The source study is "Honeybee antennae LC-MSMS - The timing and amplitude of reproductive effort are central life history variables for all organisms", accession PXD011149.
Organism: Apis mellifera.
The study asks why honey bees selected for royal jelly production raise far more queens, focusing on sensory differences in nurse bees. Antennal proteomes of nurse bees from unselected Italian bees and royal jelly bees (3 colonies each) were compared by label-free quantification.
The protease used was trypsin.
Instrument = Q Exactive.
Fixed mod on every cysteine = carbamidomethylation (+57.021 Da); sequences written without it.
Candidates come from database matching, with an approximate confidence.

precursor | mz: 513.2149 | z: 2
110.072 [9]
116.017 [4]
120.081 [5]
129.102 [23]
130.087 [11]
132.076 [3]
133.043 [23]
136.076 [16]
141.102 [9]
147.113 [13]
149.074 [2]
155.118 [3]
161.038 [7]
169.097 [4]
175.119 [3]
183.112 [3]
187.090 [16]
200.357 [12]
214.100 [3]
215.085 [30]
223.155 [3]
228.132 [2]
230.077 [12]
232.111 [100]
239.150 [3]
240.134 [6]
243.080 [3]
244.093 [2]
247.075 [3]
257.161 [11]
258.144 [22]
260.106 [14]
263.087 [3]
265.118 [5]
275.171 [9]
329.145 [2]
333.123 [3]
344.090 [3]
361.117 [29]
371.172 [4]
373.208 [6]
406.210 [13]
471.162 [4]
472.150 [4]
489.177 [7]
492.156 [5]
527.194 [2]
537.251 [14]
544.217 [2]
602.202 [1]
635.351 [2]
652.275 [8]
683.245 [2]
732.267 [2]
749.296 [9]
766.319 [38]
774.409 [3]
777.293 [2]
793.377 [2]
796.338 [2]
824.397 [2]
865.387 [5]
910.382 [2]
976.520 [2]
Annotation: 129.102 -> y1-H2O | 130.087 -> y1-NH3 | 133.043 -> a1 | 147.113 -> y1 | 230.077 -> internal ND | 232.111 -> a2 | 247.075 -> internal DM | 257.161 -> y2-H2O | 258.144 -> y2-NH3 | 260.106 -> b2 | 263.087 -> internal MM | 275.171 -> y2 | 329.145 -> internal VND | 361.117 -> internal NDM | 406.210 -> y3 | 471.162 -> b4-H2O | 472.150 -> b4-NH3 | 489.177 -> b4 | 492.156 -> internal NDMM | 537.251 -> y4 | 602.202 -> b5-H2O | 652.275 -> y5 | 749.296 -> y6-NH3 | 766.319 -> y6 | 865.387 -> y7
Possible identities:
- CVNDMMQK, probability 0.99
PTMs: only the fixed ones | Elemental formula: C39H68N12O14S3 | Monoisotopic mass: 1024.4140 Da | Error: +1.2 ppm | Share of listed intensity explained: 67% | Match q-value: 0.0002 | From protein: Uncharacterized protein LOC725439 (LOC725439, A0A7M7IGK5) | Residues: 205-212 | Taxon: Apis mellifera | Measured neutral mass: 1024.415 Da